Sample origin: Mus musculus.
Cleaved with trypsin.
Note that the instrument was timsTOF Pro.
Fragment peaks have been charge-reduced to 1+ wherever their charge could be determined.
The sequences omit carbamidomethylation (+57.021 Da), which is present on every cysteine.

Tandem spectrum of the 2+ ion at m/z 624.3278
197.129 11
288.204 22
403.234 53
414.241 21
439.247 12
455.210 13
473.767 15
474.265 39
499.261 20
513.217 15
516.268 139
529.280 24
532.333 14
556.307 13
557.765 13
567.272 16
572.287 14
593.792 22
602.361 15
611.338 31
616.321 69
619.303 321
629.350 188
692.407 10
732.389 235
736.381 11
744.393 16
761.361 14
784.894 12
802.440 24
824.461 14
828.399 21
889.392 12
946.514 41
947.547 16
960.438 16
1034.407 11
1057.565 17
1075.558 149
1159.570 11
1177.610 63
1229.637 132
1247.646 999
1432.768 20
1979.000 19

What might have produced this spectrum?
ATEK[hydroxyisobutyryl]ISEDLR
Certainty: fairly high, 90%

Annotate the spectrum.
ion	m/z
y(2)	288.204
y(3)	403.234
y(5)	619.303
y(6)	732.389
y(7)	946.514
y(7)++	473.767
y(8)	1075.558
b(4)	516.268
b(5)	629.350
b(8)	960.438
y(8)-H2O	1057.565
y(8)-H2O++	529.280
y(9)-NH3	1159.570
b(5)-H2O	611.338
b(7)-NH3	828.399
precursor	1247.646

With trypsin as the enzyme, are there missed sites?
None present.